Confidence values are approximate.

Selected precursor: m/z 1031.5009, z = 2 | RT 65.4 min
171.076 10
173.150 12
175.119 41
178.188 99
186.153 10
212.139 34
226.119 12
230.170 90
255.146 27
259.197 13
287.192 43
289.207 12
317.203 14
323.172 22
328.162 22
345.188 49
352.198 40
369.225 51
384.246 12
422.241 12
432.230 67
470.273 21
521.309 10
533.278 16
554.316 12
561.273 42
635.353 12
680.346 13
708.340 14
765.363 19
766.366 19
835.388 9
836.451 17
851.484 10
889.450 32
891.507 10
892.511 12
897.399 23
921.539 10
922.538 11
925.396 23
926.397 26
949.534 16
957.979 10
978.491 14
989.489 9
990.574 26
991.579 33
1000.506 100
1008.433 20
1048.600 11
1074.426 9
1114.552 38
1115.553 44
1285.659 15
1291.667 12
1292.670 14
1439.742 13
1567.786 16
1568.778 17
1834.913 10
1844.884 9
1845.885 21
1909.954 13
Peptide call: (+229.16)-SDEFGC(+57.02)M(+15.99)PPQVVTPPR
Certainty: 99%
Formula: C86[13C]4H141N22[15N]O28S2; Error: +0.5 ppm; Explained intensity: 41%; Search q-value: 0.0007; Source protein: Basement membrane-specific heparan sulfate proteoglycan core protein (HSPG2, P98160); Residues whose order the peaks leave open: P8-V12
Identified fragments:
171.076 10 none
173.150 12 none
175.119 41 y1
178.188 99 none
186.153 10 none
212.139 34 none
226.119 12 none
230.170 90 cleaved tag
255.146 27 y2-NH3
259.197 13 none
287.192 43 none
289.207 12 a1
317.203 14 b1
323.172 22 int. PPQ
328.162 22 none
345.188 49 none
352.198 40 y3-NH3
369.225 51 y3
384.246 12 none
422.241 12 int. PPQV
432.230 67 b2
470.273 21 y4
521.309 10 int. PPQVV
533.278 16 a3
554.316 12 none
561.273 42 b3
635.353 12 none
680.346 13 a4
708.340 14 b4
765.363 19 b5
766.366 19 none
835.388 9 none
836.451 17 none
851.484 10 none
889.450 32 none
891.507 10 none
892.511 12 none
897.399 23 a6
921.539 10 none
922.538 11 none
925.396 23 b6
926.397 26 b6+i
949.534 16 none
957.979 10 none
978.491 14 none
989.489 9 none
990.574 26 y9
991.579 33 none
1000.506 100 none
1008.433 20 b7-CH4SO
1048.600 11 none
1074.426 9 none
1114.552 38 none
1115.553 44 none
1285.659 15 none
1291.667 12 none
1292.670 14 none
1439.742 13 none
1567.786 16 none
1568.778 17 none
1834.913 10 none
1844.884 9 none
1845.885 21 none
1909.954 13 none

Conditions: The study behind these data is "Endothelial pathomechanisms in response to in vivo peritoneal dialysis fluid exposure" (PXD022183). The sample is from Homo sapiens. The study examines how exposure to conventional glucose-based peritoneal dialysis fluid changes the proteome of peritoneal vascular endothelium. Omental arterioles were micro-dissected from biopsies of children on peritoneal dialysis and of age-matched controls with normal renal function, then compared by TMT multiplexed proteomics; a parallel in vitro endothelial cell model tested dialysis fluid with and without alanyl-glutamine. Digestion protease: trypsin. Mass spectrometer Q Exactive, fragmentation HCD.